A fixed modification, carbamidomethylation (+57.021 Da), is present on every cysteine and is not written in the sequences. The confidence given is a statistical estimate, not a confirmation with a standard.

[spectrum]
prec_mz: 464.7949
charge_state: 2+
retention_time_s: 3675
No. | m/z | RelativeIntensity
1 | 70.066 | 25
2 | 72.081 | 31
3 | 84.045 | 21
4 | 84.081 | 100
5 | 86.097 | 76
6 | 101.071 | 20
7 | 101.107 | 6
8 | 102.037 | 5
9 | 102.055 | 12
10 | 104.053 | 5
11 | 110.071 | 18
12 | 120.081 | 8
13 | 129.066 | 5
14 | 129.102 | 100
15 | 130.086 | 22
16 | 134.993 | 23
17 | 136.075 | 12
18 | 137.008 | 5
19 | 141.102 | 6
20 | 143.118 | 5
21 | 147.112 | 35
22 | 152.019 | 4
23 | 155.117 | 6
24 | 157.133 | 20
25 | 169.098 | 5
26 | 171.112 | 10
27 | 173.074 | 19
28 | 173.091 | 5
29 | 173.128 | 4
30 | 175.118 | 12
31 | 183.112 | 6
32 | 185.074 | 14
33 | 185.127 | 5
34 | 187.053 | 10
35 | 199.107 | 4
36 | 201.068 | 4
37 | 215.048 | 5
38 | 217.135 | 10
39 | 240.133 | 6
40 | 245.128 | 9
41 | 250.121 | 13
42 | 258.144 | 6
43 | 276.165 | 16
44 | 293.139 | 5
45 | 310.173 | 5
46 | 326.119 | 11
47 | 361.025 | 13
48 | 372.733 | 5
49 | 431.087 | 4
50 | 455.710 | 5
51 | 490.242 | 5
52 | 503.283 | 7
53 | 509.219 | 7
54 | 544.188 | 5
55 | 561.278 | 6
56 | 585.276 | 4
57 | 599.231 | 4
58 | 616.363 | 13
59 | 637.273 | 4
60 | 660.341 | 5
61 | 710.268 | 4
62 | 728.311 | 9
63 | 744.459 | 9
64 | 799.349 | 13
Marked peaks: 147.112 y1 +K | 503.283 y4 +EVQ | 616.363 y5 +L | 744.459 y6 +K | 372.733 y6++ | 185.127 b2 +AL | 129.102 y1-H2O | 130.086 y1-NH3 | 258.144 y2-NH3 | 157.133 a2 | 72.081 V immonium | 84.045 E-H2O immonium | 84.081 K-NH3 immonium | 86.097 L/I immonium | 101.071 Q immonium | 101.107 K immonium | 102.055 E immonium
Match: ALKLEVQK, 0.95
Mods: none
Elemental formula: C42H77N11O12
Calculated mass: 927.5753 Da
Precursor mass error: -0.1 ppm
Intensity explained: 55%
Cleavages seen: 4 of 7
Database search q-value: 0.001

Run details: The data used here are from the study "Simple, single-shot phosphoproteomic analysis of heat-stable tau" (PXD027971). The study's record names Macaca mulatta and Rattus norvegicus. Digestion: trypsin. The mass spectrometer was Q Exactive.